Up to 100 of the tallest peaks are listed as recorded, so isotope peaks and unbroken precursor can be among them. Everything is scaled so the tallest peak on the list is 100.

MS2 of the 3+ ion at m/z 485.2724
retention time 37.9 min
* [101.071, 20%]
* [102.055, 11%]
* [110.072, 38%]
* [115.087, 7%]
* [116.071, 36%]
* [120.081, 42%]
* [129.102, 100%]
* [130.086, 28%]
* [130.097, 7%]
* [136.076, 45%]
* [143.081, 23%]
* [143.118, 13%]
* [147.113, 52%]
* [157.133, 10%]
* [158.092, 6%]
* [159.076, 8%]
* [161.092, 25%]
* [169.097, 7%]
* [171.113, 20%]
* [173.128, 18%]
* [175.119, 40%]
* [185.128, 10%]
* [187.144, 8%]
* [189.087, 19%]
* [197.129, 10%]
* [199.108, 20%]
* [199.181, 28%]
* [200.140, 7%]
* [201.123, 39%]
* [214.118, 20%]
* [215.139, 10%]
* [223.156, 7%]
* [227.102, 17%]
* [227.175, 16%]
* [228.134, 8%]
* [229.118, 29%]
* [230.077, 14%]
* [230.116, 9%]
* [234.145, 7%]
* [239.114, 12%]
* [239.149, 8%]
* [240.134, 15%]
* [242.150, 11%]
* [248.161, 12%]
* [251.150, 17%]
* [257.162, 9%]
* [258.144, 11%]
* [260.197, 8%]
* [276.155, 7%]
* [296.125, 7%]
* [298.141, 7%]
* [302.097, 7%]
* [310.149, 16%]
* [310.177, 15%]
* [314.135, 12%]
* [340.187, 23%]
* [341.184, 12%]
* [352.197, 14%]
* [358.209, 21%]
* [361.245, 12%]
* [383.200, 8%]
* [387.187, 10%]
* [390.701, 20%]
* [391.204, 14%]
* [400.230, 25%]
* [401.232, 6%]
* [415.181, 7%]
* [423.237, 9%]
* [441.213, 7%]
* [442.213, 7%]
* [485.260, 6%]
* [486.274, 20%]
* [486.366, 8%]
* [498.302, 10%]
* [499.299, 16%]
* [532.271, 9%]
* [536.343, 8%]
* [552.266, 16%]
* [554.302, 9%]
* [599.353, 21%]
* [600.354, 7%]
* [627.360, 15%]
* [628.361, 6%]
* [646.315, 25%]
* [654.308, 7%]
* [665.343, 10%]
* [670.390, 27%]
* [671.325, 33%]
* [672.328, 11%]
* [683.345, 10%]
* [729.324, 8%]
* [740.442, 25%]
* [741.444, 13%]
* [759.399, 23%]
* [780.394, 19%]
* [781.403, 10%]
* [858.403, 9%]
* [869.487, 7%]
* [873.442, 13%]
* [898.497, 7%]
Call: KQTPTDIATHLTK, probability 0.99
Chemical formula: C63H108N18O21 | Theoretical neutral mass: 1452.7936 Da | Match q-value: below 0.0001 | Order not shown by the fragments: K1-Q2, D6-I7
Annotation:
imm. Q: 101.071
imm. H: 110.072
y2-NH3^2: 116.071
b2-H2O^2: 120.081
y1-H2O: 129.102
y1-NH3: 130.086
y1: 147.113
b4^2: 228.134
b2-H2O: 239.149
b2-NH3: 240.134
y2: 248.161
b2: 257.162
internal PTD-H2O: 296.125
internal ATH: 310.149
internal PTD: 314.135
b3-NH3: 341.184
internal THL: 352.197
b3: 358.209
y3: 361.245
internal TPTD: 415.181
internal IATH: 423.237
y4: 498.302
y5: 599.353
y5 M+1: 600.354
b6-NH3: 654.308
y6: 670.390
y8: 898.497

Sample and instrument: Sample from Drosophila melanogaster. Proteins were proteolysed with trypsin. MS instrument: Q Exactive | fragmentation: HCD.